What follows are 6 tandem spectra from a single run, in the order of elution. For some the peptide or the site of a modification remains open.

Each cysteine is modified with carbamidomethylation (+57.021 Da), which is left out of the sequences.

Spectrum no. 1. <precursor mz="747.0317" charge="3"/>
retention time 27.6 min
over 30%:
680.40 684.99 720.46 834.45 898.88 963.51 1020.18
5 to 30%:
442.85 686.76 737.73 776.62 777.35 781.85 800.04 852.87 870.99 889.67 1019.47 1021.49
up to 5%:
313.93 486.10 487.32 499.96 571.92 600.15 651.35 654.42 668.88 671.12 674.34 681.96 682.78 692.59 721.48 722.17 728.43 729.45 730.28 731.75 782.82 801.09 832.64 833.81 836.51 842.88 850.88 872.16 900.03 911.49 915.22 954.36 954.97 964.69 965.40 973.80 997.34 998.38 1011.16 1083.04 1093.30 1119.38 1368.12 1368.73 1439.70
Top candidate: SILEEDIAPASDSGEAHLQEK
Probability correct: 99%
Molecular formula: C94H151N25O38
Species: Trichococcus patagoniensis
Observed mass: 2238.073 Da
Residues the ladder does not order: S1-I2, P9-D12, S13-K21
Explained peaks:
313.93  b3
442.85  b4
571.92  b5
680.40  y19+++
684.99  y13++
720.46  y14++
776.62  y15++
800.04  b7
801.09  b7 isotope
834.45  y16++
852.87  b17-H2O++
870.99  b8
872.16  b8 isotope
889.67  y17-H2O++
898.88  y17++
963.51  y18++
998.38  y9
1020.18  y19++

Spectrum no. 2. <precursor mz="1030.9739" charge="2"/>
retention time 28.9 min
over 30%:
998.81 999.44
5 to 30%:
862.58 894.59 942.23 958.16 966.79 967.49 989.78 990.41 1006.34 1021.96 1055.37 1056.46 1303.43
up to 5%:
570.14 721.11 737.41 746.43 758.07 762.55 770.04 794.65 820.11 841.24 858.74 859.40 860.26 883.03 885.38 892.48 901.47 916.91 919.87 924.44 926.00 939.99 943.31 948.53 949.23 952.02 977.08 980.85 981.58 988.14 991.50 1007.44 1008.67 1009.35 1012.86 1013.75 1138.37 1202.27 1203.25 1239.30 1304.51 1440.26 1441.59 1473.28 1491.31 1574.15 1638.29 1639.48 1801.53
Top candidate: TGDAEM(ox)HTM(ox)PTSTVFYLK
Probability correct: 99%
Molecular formula: C89H137N21O31S2
Species: Trichococcus patagoniensis
Observed mass: 2059.933 Da
Residues the ladder does not order: T1-G2, E5-H7, P10-V14, L17-K18
Explained peaks:
570.14  y4
758.07  b7
841.24  b8-H2O
858.74  y14++
894.59  y15++
952.02  y16++
988.14  b9-H2O
1006.34  b9
1007.44  b9 isotope
1021.96  precursor-H2O++
1055.37  y9
1056.46  y9 isotope
1202.27  y10
1203.25  y10 isotope
1303.43  y11
1304.51  y11 isotope
1491.31  b14
1638.29  b15
1639.48  b15 isotope
1801.53  b16

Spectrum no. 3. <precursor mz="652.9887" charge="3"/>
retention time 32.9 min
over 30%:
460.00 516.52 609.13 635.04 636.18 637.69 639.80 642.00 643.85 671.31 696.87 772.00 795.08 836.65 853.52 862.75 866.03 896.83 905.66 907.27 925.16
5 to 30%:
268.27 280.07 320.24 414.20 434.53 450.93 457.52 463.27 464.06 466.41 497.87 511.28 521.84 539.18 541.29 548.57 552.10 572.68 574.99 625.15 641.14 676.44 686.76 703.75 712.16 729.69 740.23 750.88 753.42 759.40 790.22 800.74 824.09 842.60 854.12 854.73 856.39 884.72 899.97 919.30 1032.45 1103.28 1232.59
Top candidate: MM(ox)ATGIAGIGLATDSM(ox)SAVK
Probability correct: 70%
Could also be: M(ox)MATGIAGIGLATDSM(ox)SAVK - 20%
Species: Trichococcus patagoniensis
Observed mass: 1955.944 Da
Explained peaks (best match):
460.00  b10++
463.27  y9++
516.52  b11++
548.57  y11++
703.75  b15++
753.42  y7
856.39  b18++
896.83  b19-H2O++
919.30  b10
925.16  y9
1032.45  b11

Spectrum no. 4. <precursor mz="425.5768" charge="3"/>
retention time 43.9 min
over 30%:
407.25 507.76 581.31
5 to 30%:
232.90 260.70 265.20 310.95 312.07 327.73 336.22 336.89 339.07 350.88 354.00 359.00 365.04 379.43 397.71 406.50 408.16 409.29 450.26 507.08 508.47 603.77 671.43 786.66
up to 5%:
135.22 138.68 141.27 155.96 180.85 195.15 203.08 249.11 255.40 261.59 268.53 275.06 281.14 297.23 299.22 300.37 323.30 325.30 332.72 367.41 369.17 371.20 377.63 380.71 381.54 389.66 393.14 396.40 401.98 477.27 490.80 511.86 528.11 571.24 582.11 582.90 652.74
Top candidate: LFDIDPWKIK
Probability correct: 98%
Molecular formula: C63H95N13O15
Species: Trichococcus patagoniensis
Observed mass: 1273.709 Da
Residues the ladder does not order: D3-I4, P6-K10
Explained peaks:
336.22  y5++
507.76  y8++
581.31  y9++
671.43  y5
786.66  y6

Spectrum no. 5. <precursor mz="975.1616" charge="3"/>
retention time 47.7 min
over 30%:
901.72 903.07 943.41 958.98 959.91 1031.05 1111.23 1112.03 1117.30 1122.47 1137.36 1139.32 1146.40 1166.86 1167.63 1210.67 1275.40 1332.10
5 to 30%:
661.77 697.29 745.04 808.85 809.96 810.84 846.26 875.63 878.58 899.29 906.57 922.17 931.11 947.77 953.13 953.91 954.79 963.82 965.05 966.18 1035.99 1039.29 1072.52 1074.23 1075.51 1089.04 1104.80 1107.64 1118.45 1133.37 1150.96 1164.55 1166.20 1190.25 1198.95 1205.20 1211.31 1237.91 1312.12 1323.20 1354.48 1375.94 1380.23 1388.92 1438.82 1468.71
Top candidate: DGKPVVTPSQDMVLGNYYLTLEEINK
Probability correct: 99%
Molecular formula: C130H207N31O43S
Species: Trichococcus patagoniensis
Observed mass: 2922.463 Da
Residues the ladder does not order: D1-K3, P4-V6, P8-V13, L14-Y17, Y18-L19, T20-L21, N25-K26
Explained peaks:
697.29  b7
846.26  y7
901.72  b17++
1122.47  y9
1146.40  b21++
1164.55  y20++
1211.31  b22++
1275.40  b23++
1312.12  y23++
1332.10  b24++
1354.48  b13

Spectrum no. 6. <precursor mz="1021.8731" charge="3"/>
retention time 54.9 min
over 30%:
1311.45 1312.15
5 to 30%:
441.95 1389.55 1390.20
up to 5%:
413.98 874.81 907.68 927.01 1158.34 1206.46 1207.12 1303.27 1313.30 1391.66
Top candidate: VWGVPLPIFYAENGEPVITPETIDHAAK
Probability correct: 60%
Observed mass: 3062.597 Da
Explained peaks:
441.95  b4
1312.15  y24++
1389.55  y26++
1391.66  y13

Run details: This sample is of Trichococcus patagoniensis origin. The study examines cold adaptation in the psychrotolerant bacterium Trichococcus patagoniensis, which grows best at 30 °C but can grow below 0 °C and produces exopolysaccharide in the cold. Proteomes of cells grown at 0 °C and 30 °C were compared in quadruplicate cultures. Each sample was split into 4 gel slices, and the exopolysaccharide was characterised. Cells lysed by French press; 40 µg protein run briefly on SDS gel, Coomassie stained, reduced and carbamidomethylated, cut into 4 slices, in-gel trypsin digestion; nanoLC–LTQ-Orbitrap XL MS/MS. The peptides result from digestion with trypsin. Fragmentation = CID. Fragments were measured at unit resolution, so match them within 0.5 m/z.